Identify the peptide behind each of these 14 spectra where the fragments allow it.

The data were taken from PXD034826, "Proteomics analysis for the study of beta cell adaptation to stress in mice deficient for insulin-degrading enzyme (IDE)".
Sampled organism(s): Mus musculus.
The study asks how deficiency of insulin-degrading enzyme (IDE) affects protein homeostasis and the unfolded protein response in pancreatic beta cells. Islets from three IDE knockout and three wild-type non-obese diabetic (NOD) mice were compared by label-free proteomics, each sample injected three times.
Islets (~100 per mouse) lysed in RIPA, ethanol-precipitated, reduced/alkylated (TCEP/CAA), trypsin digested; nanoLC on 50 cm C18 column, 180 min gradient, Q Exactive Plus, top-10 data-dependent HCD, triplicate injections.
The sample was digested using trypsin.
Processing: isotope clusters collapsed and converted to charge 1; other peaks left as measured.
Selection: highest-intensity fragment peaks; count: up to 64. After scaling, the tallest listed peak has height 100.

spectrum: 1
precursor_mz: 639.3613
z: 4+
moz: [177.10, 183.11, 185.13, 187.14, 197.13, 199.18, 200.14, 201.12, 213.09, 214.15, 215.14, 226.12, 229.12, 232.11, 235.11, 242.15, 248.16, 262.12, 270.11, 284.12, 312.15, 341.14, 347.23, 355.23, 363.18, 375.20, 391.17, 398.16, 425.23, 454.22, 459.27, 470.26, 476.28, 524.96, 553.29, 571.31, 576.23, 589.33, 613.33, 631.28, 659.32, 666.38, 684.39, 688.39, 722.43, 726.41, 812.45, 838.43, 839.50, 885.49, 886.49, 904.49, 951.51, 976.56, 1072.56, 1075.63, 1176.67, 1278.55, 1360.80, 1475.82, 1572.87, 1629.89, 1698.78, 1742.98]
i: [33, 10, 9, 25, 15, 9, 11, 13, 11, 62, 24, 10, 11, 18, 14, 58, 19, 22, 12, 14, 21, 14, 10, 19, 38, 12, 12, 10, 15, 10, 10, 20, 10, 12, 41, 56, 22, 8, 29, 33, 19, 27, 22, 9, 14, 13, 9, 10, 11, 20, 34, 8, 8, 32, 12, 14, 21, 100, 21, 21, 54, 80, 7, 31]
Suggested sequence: [Carbamidomethyl]-ALLDTLQLGPDALTVHLIHEVTK
Assignment confidence: 75%
Precursor neutral mass: 2553.416 Da
Marked peaks: 248.16: y2; 347.23: y3; 476.28: y4; 613.33: y5; 726.41: y6; 839.50: y7; 976.56: y8; 1075.63: y9; 1176.67: y10; 1360.80: y12; 1475.82: y13; 1572.87: y14; 524.96: y14+++; 1629.89: y15; 1742.98: y16; 242.15: b2; 355.23: b3; 470.26: b4; 571.31: b5; 684.39: b6; 812.45: b7; 553.29: b5-H2O; 666.38: b6-H2O; 214.15: a2; 183.11: int. TV-H2O; 185.13: int. AL; 187.14: int. TL-CO; 197.13: int. TL-H2O; 201.12: int. TV; 213.09: int. PD; 215.14: int. TL; 229.12: int. LD; 270.11: int. GPD; 284.12: int. PDA; 341.14: int. GPDA

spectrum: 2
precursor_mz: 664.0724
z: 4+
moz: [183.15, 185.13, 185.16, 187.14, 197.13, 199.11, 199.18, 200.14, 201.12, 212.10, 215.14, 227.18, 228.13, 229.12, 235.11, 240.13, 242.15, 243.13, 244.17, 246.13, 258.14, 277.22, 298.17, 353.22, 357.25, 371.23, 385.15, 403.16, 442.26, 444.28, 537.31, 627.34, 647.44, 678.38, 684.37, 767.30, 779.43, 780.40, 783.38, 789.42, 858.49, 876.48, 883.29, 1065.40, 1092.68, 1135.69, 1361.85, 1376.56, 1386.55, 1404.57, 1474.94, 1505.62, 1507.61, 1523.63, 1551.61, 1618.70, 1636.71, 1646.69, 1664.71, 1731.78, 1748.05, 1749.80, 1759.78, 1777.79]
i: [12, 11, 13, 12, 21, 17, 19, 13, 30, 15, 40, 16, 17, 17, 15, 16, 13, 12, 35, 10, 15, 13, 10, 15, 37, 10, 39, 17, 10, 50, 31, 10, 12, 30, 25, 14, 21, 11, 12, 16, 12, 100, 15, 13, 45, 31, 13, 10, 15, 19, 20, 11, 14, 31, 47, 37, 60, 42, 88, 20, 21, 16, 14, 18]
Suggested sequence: ESVSYLESQQNTFLIPTSFSPLK, carrying a calcium ion in place of two protons (+37.947 Da) at an undetermined site
Assignment confidence: 40%
Precursor neutral mass: 2652.260 Da
Marked peaks: 357.25: y3; 444.28: y4; 678.38: y6; 779.43: y7; 876.48: y8; 1404.57: b12; 1664.71: b14; 1777.79: b15; 1386.55: b12-H2O; 1646.69: b14-H2O; 1759.78: b15-H2O; 1376.56: a12; 1636.71: a14; 1749.80: a15; 298.17: int. SPL

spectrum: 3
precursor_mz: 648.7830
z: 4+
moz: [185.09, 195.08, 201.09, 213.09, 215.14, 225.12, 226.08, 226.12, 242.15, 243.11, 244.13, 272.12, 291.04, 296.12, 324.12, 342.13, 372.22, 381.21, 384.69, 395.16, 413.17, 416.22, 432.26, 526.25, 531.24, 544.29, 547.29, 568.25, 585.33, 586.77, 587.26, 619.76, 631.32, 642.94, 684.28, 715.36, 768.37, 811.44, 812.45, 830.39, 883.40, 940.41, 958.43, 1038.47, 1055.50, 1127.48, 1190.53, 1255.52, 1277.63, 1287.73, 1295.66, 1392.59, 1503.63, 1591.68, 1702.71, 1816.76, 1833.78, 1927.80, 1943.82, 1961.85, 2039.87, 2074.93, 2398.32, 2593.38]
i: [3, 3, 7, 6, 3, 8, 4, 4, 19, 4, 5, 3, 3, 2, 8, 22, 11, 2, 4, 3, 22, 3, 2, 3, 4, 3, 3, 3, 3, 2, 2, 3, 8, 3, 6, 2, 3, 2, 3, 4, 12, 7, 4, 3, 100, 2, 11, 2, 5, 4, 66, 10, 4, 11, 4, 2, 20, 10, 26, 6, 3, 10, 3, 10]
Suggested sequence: [Carbamidomethyl]-TSESEPKNFTDDLGLSM[Oxidation]TGDSC[Carbamidomethyl]K
Assignment confidence: 20%
Other possibilities: FYYGSSYYFDYWGQGTTLTVSS (5%)
Precursor neutral mass: 2591.103 Da
Marked peaks for the first candidate: none

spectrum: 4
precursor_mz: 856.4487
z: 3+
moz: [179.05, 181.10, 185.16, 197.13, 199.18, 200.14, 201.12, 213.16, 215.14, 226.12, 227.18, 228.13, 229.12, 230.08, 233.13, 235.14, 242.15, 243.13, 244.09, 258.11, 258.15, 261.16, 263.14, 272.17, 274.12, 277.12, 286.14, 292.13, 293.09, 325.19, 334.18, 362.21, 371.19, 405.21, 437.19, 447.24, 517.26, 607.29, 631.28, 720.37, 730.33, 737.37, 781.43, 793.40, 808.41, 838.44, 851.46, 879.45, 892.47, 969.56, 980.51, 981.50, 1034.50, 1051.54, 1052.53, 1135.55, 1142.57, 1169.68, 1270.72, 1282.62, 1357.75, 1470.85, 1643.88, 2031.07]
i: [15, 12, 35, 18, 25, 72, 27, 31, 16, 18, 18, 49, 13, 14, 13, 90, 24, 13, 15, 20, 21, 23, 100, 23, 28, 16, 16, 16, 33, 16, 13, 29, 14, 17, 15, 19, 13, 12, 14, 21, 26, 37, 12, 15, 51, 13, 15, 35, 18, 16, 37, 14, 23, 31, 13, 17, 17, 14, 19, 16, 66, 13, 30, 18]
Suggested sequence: none found
Precursor neutral mass: 2566.324 Da

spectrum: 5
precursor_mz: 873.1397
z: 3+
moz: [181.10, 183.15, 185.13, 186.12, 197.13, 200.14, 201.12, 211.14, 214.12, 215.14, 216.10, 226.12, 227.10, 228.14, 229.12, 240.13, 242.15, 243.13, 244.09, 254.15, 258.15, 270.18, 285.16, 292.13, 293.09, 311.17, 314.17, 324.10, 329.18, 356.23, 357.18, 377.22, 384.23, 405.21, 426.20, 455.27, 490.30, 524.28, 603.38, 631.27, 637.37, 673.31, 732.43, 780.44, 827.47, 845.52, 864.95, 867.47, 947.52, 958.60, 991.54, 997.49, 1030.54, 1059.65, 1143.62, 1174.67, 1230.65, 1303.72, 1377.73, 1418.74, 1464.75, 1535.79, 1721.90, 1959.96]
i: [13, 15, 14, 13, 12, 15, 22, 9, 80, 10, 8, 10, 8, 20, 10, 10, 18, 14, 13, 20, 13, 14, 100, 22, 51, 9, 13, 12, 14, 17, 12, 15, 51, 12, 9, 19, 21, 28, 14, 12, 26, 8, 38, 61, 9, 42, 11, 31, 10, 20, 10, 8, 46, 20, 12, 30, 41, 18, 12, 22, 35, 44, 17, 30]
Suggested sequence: [Carbamidomethyl]-VGAVASLIQSVASFSIYSPHTGIQK
Assignment confidence: 75%
Precursor neutral mass: 2616.397 Da
Marked peaks: 780.44: y7; 867.47: y8; 1030.54: y9; 1143.62: y10; 1230.65: y11; 1377.73: y12; 1464.75: y13; 1535.79: y14; 1721.90: y16; 214.12: b2; 285.16: b3; 384.23: b4; 455.27: b5; 258.15: y2-NH3; 524.28: b6-H2O; 637.37: b7-H2O; 186.12: a2; 356.23: a4; 201.12: int. SL; 216.10: int. QS; 228.14: int. GAV; 242.15: int. IQ; 311.17: int. IQS-H2O; 329.18: int. IQS; 405.21: int. VASF

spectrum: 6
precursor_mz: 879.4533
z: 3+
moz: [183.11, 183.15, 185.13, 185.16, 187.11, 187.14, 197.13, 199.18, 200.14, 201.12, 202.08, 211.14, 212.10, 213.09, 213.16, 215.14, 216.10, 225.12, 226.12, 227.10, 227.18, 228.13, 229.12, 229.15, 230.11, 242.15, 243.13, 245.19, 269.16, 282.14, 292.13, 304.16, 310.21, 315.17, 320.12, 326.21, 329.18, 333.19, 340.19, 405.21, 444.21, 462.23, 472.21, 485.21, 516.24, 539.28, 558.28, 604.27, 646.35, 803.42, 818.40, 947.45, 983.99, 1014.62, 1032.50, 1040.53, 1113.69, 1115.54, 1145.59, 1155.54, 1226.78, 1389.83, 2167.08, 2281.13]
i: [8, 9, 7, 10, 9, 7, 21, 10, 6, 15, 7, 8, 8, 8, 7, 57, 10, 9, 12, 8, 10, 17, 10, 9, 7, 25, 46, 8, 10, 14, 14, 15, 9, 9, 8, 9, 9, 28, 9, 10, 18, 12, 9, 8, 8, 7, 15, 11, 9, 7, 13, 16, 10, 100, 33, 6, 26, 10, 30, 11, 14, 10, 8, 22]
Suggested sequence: ELLNSIELTQNTLINDELVEWK + a sodium ion in place of a proton (+21.982 Da) (site open)
Assignment confidence: 40%
Precursor neutral mass: 2635.338 Da
Marked peaks: 333.19: y2; 462.23: y3; 803.42: y6; 1032.50: y8; 1145.59: y9; 983.99: y16++; 1040.53: y17++; 2167.08: y18; 2281.13: y19; 243.13: b2; 329.18: y5-NH3++; 225.12: b2-H2O; 539.28: b5-H2O; 215.14: a2; 315.17: int. LNS

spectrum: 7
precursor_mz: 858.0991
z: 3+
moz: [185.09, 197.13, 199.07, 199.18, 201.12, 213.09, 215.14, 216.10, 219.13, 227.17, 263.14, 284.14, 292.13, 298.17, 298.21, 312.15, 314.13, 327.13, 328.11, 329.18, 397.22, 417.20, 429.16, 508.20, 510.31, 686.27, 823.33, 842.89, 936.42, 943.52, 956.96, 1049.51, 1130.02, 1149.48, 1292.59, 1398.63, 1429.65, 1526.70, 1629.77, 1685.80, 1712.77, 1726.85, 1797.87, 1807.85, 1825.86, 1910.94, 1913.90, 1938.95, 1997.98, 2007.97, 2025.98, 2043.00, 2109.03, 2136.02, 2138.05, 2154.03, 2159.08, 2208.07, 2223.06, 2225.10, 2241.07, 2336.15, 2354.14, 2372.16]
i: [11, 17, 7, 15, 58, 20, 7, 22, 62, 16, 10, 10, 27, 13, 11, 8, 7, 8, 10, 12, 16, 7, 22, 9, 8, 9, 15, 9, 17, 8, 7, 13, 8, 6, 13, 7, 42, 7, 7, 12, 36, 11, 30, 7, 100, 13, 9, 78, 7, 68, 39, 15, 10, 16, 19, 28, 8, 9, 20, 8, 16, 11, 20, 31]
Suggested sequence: VTPDTDWAHLLQDHPWLLSQSL
Assignment confidence: 70%
Precursor neutral mass: 2571.275 Da
Marked peaks: 219.13: y2; 943.52: y8; 2372.16: y20; 201.12: b2; 298.17: b3; 1629.77: b14; 1726.85: b15; 956.96: b16++; 2025.98: b17; 2354.14: b20; 329.18: y3-H2O; 417.20: y4-NH3; 2007.97: b17-H2O; 2208.07: b19-H2O; 2336.15: b20-H2O; 1997.98: a17; 314.13: int. TPD; 397.22: int. PWL; 429.16: int. PDTD; 510.31: int. PWLL; 686.27: int. PDTDWA

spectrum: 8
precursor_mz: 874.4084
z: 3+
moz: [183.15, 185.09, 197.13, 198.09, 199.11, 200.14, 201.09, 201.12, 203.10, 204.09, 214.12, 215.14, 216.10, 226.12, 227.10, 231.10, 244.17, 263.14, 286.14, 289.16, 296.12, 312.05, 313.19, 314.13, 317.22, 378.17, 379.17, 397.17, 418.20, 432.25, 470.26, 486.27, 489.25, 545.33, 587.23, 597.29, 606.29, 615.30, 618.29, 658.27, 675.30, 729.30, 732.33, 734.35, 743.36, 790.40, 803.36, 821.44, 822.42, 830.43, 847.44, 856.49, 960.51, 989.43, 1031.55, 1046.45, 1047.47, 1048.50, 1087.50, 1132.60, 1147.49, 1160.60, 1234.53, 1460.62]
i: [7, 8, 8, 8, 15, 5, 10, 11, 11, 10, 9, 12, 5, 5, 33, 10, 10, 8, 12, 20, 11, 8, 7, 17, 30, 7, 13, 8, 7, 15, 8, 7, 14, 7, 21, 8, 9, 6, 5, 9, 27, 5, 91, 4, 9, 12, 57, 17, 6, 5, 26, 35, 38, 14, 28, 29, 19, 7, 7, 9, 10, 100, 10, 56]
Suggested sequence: LPPGPEGAAGLAEPESTGDAAGGEAEGGR with an M+1 precursor
Assignment confidence: 99%
Modified residues: none | Protein's organism: Mus musculus | Precursor neutral mass: 2620.203 Da (M+1 peak)
Marked peaks: 289.16: y3; 418.20: y4; 489.25: y5; 618.29: y6; 675.30: y7; 732.33: y8; 803.36: y9; 989.43: y11; 1046.45: y12; 1147.49: y13; 1234.53: y14; 1460.62: y16; 790.40: b9; 847.44: b10; 960.51: b11; 1031.55: b12; 1160.60: b13; 658.27: y7-NH3; 183.15: a2; 1132.60: a13; 199.11: int. PE-CO; 201.09: int. AE; 227.10: int. PE; 296.12: int. PES-H2O; 313.19: int. AAGL; 314.13: int. PES; 587.23: int. PESTGD

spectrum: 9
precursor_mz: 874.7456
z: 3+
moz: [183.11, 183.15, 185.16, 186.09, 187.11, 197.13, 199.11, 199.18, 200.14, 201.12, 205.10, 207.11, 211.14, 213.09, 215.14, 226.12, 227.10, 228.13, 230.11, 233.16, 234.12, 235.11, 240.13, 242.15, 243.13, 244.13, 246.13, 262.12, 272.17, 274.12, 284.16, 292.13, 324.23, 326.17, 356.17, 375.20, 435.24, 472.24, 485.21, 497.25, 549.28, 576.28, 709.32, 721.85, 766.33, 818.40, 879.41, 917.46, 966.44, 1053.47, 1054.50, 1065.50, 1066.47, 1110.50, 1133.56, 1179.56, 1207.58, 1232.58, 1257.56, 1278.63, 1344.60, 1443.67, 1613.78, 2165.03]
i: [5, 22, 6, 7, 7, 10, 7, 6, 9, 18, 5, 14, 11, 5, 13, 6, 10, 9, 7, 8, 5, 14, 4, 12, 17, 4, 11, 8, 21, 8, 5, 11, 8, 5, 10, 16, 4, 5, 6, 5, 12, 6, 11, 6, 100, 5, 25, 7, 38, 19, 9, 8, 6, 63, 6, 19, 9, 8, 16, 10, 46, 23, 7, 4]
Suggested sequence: ASN[Deamidated]GQWQVHGIVSFGSSLGC[Carbamidomethyl]NYPR
Assignment confidence: 75%
Other possibilities: ASNGQWQ[Deamidated]VHGIVSFGSSLGC[Carbamidomethyl]NYPR (15%); ASNGQ[Deamidated]WQVHGIVSFGSSLGC[Carbamidomethyl]NYPR (10%)
Protein's organism: Mus musculus | Precursor neutral mass: 2621.215 Da
Marked peaks for the first candidate: 272.17: y2; 435.24: y3; 549.28: y4; 709.32: y5; 766.33: y6; 879.41: y7; 966.44: y8; 1053.47: y9; 1110.50: y10; 1257.56: y11; 1344.60: y12; 1443.67: y13; 1613.78: y15; 1232.58: y22++; 1066.47: b10; 1179.56: b11; 1278.63: b12; 183.11: int. SL-H2O; 186.09: int. GQ; 187.11: int. VS; 200.14: int. QV-CO; 201.12: int. SL; 205.10: int. FG; 207.11: int. SF-CO; 228.13: int. QV; 235.11: int. SF; 274.12: int. SFG-H2O; 292.13: int. SFG

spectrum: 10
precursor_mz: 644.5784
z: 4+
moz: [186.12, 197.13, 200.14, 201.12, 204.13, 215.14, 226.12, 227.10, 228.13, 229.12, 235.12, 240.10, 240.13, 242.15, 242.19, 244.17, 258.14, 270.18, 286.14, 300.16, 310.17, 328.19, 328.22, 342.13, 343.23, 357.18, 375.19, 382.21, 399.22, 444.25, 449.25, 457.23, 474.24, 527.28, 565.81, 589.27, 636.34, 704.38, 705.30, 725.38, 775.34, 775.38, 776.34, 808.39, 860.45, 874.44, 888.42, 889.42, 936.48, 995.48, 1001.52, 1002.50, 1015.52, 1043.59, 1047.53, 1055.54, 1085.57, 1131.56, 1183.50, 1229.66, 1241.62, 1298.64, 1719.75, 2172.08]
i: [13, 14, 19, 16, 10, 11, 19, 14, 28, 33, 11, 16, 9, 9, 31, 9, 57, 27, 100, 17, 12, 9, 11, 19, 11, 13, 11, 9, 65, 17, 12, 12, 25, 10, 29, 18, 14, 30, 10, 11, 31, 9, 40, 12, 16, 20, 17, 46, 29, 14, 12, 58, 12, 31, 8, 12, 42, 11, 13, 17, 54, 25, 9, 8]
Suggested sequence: unidentified
Precursor neutral mass: 2574.284 Da

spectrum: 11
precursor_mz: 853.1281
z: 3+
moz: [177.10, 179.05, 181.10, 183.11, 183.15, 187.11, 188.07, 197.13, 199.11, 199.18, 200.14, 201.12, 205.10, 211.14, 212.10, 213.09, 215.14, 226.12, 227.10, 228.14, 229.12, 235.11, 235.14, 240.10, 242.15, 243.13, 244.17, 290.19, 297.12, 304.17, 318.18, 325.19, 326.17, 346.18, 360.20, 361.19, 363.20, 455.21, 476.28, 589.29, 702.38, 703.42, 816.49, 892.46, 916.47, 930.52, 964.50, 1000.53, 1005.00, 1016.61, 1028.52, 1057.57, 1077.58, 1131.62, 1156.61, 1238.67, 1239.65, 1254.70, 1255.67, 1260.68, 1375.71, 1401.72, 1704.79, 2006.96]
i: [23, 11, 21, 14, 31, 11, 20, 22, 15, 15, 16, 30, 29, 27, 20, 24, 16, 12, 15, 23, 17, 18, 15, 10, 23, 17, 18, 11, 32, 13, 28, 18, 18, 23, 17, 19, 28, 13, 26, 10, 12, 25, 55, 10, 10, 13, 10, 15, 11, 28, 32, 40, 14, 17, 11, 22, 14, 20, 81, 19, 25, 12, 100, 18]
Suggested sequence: STVAALLQNLYQPTGGQLLLDGQ[Deamidated]R
Assignment confidence: 40%
Precursor neutral mass: 2556.362 Da
Marked peaks: 304.17: y2; 361.19: y3; 181.10: y3++; 589.29: y5; 702.38: y6; 1000.53: y9; 1057.57: y10; 1255.67: y12

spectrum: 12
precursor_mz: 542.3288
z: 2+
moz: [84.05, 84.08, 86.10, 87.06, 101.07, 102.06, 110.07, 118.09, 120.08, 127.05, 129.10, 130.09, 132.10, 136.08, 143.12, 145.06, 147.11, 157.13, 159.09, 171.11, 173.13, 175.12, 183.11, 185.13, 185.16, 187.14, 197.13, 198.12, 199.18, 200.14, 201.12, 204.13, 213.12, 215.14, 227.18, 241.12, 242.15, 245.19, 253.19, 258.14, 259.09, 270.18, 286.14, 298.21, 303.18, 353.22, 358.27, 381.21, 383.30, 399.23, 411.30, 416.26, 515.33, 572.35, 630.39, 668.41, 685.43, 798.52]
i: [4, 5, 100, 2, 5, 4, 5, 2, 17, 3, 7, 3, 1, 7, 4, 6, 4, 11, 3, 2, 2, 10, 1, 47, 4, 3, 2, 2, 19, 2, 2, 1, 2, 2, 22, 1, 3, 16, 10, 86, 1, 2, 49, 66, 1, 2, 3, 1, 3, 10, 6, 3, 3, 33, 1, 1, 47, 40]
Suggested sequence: D[Carbamidomethyl]LILGVLQR
Assignment confidence: 35%
Other possibilities: [Carbamidomethyl]-DLILGVLQR (25%)
Precursor neutral mass: 1082.643 Da
Marked peaks for the first candidate: 175.12: y1; 303.18: y2; 416.26: y3; 515.33: y4; 572.35: y5; 685.43: y6; 798.52: y7; 286.14: b2; 399.23: b3; 381.21: b3-H2O; 145.06: a1; 258.14: a2; 143.12: int. LG-CO; 171.11: int. LG; 199.18: int. LI-CO; 227.18: int. LI; 242.15: int. LQ; 270.18: int. LGV; 84.05: immonium Q-NH3; 86.10: immonium L/I; 101.07: immonium Q

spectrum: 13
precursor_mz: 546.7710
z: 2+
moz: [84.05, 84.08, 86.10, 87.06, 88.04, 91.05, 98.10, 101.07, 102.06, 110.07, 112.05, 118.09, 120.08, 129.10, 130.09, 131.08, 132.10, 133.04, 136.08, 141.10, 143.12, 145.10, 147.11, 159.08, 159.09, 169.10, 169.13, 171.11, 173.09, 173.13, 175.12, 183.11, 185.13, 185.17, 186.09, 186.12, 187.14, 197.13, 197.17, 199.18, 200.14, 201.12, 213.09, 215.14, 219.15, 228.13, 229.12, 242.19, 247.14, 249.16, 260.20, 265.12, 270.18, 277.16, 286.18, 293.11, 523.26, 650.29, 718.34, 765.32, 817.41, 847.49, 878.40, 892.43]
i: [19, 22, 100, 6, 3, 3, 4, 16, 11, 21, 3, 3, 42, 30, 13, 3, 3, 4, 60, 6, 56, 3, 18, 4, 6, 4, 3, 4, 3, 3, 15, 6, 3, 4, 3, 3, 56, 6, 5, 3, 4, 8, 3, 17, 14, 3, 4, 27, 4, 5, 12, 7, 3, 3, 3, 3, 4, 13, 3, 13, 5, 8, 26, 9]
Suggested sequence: TLLDSC[Carbamidomethyl]LDR
Assignment confidence: 70%
Precursor neutral mass: 1091.527 Da
Marked peaks: 175.12: y1; 650.29: y5; 765.32: y6; 878.40: y7; 215.14: b2; 197.13: b2-H2O; 187.14: a2; 86.10: immonium L/I; 88.04: immonium D; 133.04: immonium C(cam)

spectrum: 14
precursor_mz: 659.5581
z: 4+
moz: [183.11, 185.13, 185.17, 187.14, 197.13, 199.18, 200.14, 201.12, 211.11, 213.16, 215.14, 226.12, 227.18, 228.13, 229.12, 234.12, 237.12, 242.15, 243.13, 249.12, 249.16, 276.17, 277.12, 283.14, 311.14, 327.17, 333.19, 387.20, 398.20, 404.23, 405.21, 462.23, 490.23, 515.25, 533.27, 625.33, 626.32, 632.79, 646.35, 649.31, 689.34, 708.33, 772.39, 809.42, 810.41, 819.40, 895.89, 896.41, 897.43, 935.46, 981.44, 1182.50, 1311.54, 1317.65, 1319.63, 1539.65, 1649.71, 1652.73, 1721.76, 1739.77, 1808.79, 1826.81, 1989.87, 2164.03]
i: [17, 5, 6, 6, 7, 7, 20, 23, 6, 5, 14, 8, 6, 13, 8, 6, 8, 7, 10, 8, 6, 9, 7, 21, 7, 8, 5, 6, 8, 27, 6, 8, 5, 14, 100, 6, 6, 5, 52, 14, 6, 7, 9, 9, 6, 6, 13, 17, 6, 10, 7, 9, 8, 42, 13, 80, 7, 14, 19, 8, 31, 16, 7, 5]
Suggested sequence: FEVNISELPDEIDISSYIEQTR and a calcium ion in place of two protons (+37.947 Da), position not fixed by the fragments
Assignment confidence: 90%
Protein's organism: Mus musculus | Precursor neutral mass: 2634.203 Da
Marked peaks: 276.17: y2; 404.23: y3; 533.27: y4; 646.35: y5; 809.42: y6; 405.21: y6++; 277.12: b2; 490.23: b4; 819.40: b7; 1182.50: b10; 1311.54: b11; 1539.65: b13; 1652.73: b14; 1739.77: b15; 1826.81: b16; 1989.87: b17; 387.20: y3-NH3; 515.25: y4-H2O; 1721.76: b15-H2O; 1808.79: b16-H2O; 249.12: a2; 462.23: a4; 183.11: int. IS-H2O; 200.14: int. NI-CO; 201.12: int. IS; 211.11: int. EV-H2O; 215.14: int. EL-CO; 228.13: int. NI; 229.12: int. EV; 243.13: int. EL